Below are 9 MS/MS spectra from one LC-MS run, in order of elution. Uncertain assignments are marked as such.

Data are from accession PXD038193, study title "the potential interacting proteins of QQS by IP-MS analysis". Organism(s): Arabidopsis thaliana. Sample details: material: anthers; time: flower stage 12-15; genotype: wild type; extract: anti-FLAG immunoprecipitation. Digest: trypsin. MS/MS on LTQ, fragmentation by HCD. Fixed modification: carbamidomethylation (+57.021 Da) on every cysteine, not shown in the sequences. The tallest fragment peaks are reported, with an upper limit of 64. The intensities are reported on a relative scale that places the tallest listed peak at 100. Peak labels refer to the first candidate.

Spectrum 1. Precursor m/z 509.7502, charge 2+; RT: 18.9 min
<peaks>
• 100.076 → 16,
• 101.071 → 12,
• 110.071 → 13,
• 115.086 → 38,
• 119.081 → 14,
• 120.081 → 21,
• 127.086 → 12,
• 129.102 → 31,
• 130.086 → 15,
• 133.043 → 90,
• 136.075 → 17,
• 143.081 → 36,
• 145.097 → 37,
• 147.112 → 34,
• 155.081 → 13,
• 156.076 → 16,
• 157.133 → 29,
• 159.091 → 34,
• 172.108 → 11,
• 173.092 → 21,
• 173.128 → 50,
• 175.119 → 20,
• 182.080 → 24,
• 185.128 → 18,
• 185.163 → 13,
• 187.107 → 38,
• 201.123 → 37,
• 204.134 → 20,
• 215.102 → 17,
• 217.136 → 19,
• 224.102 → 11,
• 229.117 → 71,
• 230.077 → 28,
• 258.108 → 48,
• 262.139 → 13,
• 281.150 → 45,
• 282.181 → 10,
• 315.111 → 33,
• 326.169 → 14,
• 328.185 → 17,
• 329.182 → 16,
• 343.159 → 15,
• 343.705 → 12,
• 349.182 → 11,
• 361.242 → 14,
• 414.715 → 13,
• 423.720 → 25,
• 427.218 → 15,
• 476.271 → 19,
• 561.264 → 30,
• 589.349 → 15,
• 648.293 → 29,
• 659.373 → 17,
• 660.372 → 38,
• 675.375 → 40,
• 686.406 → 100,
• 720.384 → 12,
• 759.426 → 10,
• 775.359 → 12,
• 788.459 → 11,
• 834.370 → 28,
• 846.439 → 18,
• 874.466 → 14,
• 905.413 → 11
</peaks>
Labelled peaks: 175.12 (y1 +R); 349.18 (y3 +SS); 561.26 (y5 +PD); 648.29 (y6 +S); 834.37 (y7 +W); 905.41 (y8 +A); 185.13 (b2 +IA); 157.13 (a2); 159.09 (Imm-W)
Proposed sequence: IAWSPDSSR
Confidence in the match: 90%
Monoisotopic mass: 1017.4880 Da
Neutral mass: 1017.486 Da

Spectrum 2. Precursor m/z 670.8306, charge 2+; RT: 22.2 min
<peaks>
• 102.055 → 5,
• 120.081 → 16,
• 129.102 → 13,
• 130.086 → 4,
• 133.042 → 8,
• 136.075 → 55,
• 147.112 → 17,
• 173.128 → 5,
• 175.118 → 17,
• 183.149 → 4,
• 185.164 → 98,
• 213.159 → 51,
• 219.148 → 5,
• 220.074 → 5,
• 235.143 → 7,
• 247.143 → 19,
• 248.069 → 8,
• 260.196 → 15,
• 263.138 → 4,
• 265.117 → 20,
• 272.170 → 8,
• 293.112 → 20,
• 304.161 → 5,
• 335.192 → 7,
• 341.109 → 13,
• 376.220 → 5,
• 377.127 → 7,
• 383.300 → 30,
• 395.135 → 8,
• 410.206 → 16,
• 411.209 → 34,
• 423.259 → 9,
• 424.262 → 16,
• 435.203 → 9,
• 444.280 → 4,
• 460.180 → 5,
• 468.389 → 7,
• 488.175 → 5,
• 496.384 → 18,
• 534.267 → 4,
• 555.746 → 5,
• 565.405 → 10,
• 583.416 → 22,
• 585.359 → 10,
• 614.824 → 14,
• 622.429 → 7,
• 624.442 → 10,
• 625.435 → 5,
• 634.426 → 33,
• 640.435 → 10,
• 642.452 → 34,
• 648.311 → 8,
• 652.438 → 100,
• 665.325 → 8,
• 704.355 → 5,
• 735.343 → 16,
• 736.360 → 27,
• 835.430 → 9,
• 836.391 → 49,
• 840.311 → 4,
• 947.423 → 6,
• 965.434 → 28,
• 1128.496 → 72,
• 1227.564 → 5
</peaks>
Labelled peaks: 175.12 (y1 +R); 304.16 (y2 +E); 435.20 (y3 +M); 534.27 (y4 +V); 648.31 (y5 +N); 735.34 (y6 +S); 836.39 (y7 +T); 965.43 (y8 +E); 1128.50 (y9 +Y); 1227.56 (y10 +V); 213.16 (b2 +IV); 376.22 (b3 +Y); 947.42 (y8-H2O); 555.75 (y9-H2O++); 185.16 (a2); 102.06 (Imm-E); 136.08 (Imm-Y)
Proposed sequence: IVYETSNVMER
Confidence in the match: 99%
Monoisotopic mass: 1339.6442 Da
Neutral mass: 1339.647 Da

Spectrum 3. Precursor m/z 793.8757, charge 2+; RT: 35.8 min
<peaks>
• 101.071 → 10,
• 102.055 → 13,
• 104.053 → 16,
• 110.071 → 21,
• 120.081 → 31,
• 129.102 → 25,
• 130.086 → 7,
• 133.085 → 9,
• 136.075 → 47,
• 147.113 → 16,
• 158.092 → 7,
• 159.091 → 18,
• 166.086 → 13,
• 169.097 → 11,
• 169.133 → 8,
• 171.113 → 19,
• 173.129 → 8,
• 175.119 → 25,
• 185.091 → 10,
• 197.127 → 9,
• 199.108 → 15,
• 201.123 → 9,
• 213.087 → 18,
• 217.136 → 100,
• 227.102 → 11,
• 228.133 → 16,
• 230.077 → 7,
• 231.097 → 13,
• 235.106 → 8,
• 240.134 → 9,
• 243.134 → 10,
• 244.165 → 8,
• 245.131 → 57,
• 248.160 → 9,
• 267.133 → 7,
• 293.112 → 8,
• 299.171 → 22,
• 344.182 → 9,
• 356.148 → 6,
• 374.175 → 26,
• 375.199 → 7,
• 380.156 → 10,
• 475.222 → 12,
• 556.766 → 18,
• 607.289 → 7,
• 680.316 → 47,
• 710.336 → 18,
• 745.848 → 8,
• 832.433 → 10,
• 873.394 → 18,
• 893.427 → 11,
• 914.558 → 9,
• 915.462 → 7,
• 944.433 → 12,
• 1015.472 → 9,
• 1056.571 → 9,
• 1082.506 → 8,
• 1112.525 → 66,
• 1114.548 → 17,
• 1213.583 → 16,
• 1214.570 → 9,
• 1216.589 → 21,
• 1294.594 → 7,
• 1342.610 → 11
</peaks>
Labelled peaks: 147.11 (y1 +K); 248.16 (y2 +T); 710.34 (y6); 873.39 (y7 +Y); 944.43 (y8 +A); 1015.47 (y9 +A); 1112.53 (y10 +P); 556.77 (y10++); 1213.58 (y11 +T); 607.29 (y11++); 1342.61 (y12 +E); 245.13 (b2 +ML); 374.18 (b3 +E); 475.22 (b4 +T); 129.10 (y1-H2O); 130.09 (y1-NH3); 217.14 (a2); 169.10 (int PA); 171.11 (int TP-CO); 199.11 (int TP); 213.09 (int ET-H2O); 231.10 (int ET); 235.11 (int AY); 240.13 (int PAA); 243.13 (int LE); 344.18 (int LET); 102.06 (Imm-E); 104.05 (Imm-M); 120.08 (Imm-F); 136.08 (Imm-Y)
Proposed sequence: MLETPAAYGFEETK
Confidence in the match: 99%
Monoisotopic mass: 1585.7334 Da
Neutral mass: 1585.737 Da

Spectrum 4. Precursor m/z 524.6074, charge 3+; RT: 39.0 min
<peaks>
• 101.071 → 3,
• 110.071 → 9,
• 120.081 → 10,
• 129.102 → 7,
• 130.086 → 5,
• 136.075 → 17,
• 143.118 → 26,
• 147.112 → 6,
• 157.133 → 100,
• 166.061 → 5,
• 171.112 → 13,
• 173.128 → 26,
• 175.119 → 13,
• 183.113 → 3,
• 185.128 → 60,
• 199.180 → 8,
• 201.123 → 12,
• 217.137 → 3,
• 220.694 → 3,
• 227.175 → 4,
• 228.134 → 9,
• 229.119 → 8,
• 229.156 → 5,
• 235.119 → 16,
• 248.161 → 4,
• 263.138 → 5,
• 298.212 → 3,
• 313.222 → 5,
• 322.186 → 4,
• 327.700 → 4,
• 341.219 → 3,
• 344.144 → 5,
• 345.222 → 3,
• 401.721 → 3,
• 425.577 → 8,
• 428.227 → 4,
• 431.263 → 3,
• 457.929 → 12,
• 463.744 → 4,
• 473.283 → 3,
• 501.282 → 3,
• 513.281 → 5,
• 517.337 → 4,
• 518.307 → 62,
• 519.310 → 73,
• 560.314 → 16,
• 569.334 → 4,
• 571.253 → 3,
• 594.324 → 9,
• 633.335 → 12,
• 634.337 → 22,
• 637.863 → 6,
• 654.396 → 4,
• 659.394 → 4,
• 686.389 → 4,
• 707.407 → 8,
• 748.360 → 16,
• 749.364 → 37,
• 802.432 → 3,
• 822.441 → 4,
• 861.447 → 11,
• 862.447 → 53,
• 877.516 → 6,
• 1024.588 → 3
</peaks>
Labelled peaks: 175.12 (y1 +R); 345.22 (y3 +GL); 473.28 (y4 +Q); 560.31 (y5 +S); 822.44 (y7 +YV); 171.11 (b2 +AV); 143.12 (a2); 101.07 (Imm-Q); 136.08 (Imm-Y)
Proposed sequence: AVLSSYEYVSQGLR
Confidence in the match: 85%
Alternatives: another sequence or form (confidence 15%)
Monoisotopic mass: 1570.7991 Da
Neutral mass: 1570.800 Da

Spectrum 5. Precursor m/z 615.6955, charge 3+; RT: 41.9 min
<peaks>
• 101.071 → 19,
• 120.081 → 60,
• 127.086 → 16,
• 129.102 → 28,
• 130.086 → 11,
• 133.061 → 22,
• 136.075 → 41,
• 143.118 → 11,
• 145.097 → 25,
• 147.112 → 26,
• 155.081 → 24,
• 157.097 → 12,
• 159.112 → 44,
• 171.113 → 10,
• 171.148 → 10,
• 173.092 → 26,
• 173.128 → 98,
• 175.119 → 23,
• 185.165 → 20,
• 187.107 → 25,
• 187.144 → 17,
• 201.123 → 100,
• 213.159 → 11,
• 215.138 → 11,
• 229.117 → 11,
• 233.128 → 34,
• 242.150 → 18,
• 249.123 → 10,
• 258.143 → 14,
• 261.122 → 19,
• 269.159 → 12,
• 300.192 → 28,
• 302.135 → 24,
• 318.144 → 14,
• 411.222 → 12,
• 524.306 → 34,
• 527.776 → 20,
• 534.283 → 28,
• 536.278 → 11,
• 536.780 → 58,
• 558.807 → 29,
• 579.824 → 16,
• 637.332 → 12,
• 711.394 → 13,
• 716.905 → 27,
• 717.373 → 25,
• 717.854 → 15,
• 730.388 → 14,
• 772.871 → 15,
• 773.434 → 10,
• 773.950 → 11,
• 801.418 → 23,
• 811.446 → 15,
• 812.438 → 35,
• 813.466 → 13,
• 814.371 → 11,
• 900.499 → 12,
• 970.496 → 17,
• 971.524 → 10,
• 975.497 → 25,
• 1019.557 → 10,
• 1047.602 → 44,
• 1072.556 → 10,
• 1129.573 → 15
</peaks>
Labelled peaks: 175.12 (y1 +R); 1047.60 (y9); 524.31 (y9++); 716.91 (y13++); 201.12 (b2 +SI); 300.19 (b3 +V); 579.82 (y10-NH3++); 173.13 (a2); 258.14 (int LSG); 101.07 (Imm-Q)
Proposed sequence: SIVLSGIQPHQNLAVIR
Confidence in the match: 65%
Alternatives: another sequence or form (confidence 35%)
Neutral mass: 1844.065 Da

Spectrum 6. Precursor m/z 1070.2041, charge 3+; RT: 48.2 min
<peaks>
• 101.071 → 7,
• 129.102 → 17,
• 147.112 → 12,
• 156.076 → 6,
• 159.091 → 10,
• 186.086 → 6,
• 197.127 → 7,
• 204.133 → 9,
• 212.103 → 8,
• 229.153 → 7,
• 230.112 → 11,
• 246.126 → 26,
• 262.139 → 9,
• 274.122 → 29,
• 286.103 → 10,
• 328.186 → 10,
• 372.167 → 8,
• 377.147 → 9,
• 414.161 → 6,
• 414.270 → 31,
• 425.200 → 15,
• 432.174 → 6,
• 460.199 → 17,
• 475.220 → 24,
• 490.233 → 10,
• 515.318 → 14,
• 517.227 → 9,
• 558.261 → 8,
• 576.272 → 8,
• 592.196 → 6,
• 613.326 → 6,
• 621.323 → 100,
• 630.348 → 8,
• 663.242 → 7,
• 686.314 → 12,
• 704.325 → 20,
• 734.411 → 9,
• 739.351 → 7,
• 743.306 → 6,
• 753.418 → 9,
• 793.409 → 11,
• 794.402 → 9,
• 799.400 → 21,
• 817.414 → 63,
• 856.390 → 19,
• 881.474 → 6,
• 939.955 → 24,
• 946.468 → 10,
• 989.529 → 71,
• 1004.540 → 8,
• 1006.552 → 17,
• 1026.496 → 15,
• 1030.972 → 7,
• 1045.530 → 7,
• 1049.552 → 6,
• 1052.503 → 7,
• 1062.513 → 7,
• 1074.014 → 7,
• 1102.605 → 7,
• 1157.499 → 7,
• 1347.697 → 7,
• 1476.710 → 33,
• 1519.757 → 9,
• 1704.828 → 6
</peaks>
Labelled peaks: 147.11 (y1 +K); 204.13 (y2 +G); 414.27 (y4 +PI); 515.32 (y5 +T); 630.35 (y6 +D); 793.41 (y7 +Y); 989.53 (y9 +PV); 1102.61 (y10 +I); 1347.70 (y13 +GST); 1519.76 (y15 +GD); 1704.83 (y17 +GQ); 1026.50 (y28+++); 1052.50 (b19++); 129.10 (y1-H2O); 613.33 (y6-NH3); 1074.01 (y20-NH3++); 372.17 (int WGQ); 460.20 (int CIW); 475.22 (int PVYD); 101.07 (Imm-Q); 159.09 (Imm-W)
Proposed sequence: KVMPTSLERCIWGQGDGSTIPVYDTPIGK as its M+3 isotope
Confidence in the match: 85%
Alternatives: another sequence or form (confidence 15%)
Monoisotopic mass: 3204.5948 Da
Neutral mass: 3207.590 Da (M+3 peak)

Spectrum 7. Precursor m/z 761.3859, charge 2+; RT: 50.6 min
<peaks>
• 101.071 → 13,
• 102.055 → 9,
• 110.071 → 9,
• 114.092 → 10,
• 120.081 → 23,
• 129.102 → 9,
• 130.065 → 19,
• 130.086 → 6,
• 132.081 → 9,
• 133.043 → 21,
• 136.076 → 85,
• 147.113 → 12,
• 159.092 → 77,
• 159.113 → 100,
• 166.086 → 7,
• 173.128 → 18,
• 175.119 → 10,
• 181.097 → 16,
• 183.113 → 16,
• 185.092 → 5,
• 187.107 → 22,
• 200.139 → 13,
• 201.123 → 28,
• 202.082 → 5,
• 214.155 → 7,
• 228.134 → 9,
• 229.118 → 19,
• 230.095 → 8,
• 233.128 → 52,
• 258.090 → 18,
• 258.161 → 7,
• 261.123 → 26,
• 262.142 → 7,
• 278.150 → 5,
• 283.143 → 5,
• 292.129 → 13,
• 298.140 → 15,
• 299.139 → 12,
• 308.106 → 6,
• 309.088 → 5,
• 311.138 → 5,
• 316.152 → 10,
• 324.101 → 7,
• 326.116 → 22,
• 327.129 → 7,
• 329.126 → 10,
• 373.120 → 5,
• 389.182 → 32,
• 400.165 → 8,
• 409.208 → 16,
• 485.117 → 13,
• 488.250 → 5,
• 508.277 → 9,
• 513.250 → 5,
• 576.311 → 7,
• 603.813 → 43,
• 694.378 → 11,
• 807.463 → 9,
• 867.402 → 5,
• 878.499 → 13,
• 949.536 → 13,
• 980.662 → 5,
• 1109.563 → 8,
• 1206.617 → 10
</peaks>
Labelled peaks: 147.11 (y1 +K); 262.14 (y2 +D); 409.21 (y3 +F); 508.28 (y4 +V); 694.38 (y6 +SV); 807.46 (y7 +L); 878.50 (y8 +A); 949.54 (y9 +A); 1109.56 (y10 +C); 1206.62 (y11 +P); 603.81 (y11++); 201.12 (b2 +LS); 316.15 (b3 +D); 129.10 (y1-H2O); 130.09 (y1-NH3); 183.11 (b2-H2O); 298.14 (b3-H2O); 173.13 (a2); 329.13 (int PCA); 373.12 (int DPC); 400.17 (int PCAA); 513.25 (int PCAAL); 120.08 (Imm-F); 133.04 (Imm-C(cam))
Proposed sequence: LSDPCAALSVVFDK
Confidence in the match: 99%
Monoisotopic mass: 1520.7545 Da
Neutral mass: 1520.757 Da

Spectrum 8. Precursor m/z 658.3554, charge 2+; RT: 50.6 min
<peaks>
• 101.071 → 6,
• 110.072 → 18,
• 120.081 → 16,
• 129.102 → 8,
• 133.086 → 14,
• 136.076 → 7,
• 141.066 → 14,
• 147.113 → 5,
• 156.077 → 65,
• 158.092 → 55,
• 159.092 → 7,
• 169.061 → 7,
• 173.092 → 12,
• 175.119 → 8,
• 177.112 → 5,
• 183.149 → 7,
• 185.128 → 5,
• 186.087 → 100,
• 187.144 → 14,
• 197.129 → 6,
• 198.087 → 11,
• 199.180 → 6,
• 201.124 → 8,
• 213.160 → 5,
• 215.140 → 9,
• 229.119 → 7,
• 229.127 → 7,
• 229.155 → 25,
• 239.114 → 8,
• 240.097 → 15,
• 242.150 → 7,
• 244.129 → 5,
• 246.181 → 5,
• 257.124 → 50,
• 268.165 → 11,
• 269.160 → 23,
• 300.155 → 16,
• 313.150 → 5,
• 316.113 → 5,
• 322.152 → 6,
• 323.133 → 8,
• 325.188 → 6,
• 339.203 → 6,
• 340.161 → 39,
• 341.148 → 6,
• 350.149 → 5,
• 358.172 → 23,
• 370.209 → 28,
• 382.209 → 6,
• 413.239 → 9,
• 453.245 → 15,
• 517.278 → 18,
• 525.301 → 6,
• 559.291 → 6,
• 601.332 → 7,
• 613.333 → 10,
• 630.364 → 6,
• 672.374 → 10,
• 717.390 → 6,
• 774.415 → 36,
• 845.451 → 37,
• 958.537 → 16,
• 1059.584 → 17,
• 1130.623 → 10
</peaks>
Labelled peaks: 156.08 (y1 +H); 269.16 (y2 +L); 370.21 (y3 +T); 517.28 (y4 +F); 630.36 (y5 +L); 717.39 (y6 +S); 774.42 (y7 +G); 845.45 (y8 +A); 958.54 (y9 +L); 1059.58 (y10 +T); 1130.62 (y11 +A); 601.33 (y12++ +A); 186.09 (b2 +NA); 257.12 (b3 +A); 358.17 (b4 +T); 169.06 (b2-NH3); 239.11 (b3-H2O); 240.10 (b3-NH3); 340.16 (b4-H2O); 341.15 (b4-NH3); 453.25 (b5-H2O); 158.09 (a2); 229.13 (a3); 173.09 (int AT); 185.13 (int LA); 187.14 (int TL-CO); 197.13 (int TL-H2O); 201.12 (int SL); 215.14 (int TL); 242.15 (int LAG); 244.13 (int AAT); 110.07 (Imm-H); 120.08 (Imm-F)
Proposed sequence: NAATLAGSLFTLH
Confidence in the match: 99%
Monoisotopic mass: 1314.6932 Da
Neutral mass: 1314.696 Da

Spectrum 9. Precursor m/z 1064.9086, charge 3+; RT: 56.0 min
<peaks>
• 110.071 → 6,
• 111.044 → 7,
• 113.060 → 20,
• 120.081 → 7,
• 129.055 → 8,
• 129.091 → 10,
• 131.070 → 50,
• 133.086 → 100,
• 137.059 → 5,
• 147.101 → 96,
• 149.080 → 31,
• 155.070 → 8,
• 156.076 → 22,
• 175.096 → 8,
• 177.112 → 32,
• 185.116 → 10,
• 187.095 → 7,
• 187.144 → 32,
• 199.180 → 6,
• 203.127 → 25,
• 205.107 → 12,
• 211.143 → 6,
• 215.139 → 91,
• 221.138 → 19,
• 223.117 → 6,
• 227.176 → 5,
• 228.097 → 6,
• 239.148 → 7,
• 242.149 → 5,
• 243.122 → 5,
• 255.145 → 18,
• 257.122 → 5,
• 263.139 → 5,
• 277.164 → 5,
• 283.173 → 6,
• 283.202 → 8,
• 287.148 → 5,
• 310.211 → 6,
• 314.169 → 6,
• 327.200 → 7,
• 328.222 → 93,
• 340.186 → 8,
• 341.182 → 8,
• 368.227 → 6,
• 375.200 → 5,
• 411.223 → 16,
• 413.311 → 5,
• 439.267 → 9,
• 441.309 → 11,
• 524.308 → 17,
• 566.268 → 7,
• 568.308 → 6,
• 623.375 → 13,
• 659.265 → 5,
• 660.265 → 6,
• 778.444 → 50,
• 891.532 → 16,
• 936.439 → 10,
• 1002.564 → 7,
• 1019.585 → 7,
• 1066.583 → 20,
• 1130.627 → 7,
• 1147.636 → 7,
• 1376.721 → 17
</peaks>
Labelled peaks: 156.08 (y1 +H); 255.15 (y2 +V); 368.23 (y3 +I); 439.27 (y4 +A); 568.31 (y5 +E); 778.44 (y7 +PL); 891.53 (y8 +L); 1019.59 (y9 +Q); 1147.64 (y10 +Q); 215.14 (b2 +TL); 328.22 (b3 +I); 441.31 (b4 +L); 1002.56 (y9-NH3); 1130.63 (y10-NH3); 310.21 (b3-H2O); 187.14 (a2); 413.31 (a4); 314.17 (int LEA); 340.19 (int PLE); 341.18 (int PSGV); 411.22 (int PLEA); 524.31 (int PLEAI); 566.27 (int PFPSH); 623.38 (int PLEAIV); 110.07 (Imm-H); 120.08 (Imm-F)
Proposed sequence: TLILPFPSHPCIPSGVESLQQLPLEAIVH
Confidence in the match: 90%
Monoisotopic mass: 3191.7053 Da
Neutral mass: 3191.704 Da